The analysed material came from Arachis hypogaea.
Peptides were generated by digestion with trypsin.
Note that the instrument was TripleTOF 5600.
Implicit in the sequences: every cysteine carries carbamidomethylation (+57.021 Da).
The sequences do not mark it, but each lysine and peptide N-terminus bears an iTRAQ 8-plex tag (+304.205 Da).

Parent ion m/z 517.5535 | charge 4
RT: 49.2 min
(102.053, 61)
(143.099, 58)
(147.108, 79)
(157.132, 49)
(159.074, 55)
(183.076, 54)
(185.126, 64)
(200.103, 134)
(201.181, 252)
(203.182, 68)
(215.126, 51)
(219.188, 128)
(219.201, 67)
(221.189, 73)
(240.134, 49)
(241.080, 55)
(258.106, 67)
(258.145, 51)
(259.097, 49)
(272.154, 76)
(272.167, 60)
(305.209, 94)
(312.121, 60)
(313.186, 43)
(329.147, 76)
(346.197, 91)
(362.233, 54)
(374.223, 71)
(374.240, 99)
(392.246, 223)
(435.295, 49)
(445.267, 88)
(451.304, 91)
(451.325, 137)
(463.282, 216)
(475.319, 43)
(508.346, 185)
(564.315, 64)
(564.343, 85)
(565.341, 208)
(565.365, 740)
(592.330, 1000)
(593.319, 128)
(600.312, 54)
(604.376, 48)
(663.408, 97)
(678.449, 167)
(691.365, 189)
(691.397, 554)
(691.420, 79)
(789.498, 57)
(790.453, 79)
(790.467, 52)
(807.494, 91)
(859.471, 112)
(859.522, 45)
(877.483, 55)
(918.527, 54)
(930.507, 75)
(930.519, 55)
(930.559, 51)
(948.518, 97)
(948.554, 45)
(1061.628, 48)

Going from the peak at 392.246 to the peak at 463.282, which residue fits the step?
The spacing of 71.036 matches alanine (A), whose residue mass is 71.037.

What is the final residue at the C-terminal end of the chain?
K, lysine.

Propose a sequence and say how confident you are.
SAEVVSAIAQELGGK
How sure: 0.99
Other possibilities: nothing close

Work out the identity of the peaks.
| m/z | ion |
|---|---|
| 451.33 | y1+ |
| 508.35 | y2+ |
| 565.37 | y3+ |
| 678.45 | y4+ |
| 807.49 | y5+ |
| 392.25 | b1+ |
| 463.28 | b2+ |
| 592.33 | b3+ |
| 691.40 | b4+ |
| 790.47 | b5+ |
| 1061.63 | b8+ |
| 918.53 | y6-NH3+ |
| 445.27 | b2-H2O+ |
| 930.52 | b7-H2O+ |
| 435.30 | a2+ |
| 200.10 | AQ internal |
| 240.13 | VSA-H2O internal |
| 258.15 | VSA internal |
| 329.15 | AQE internal |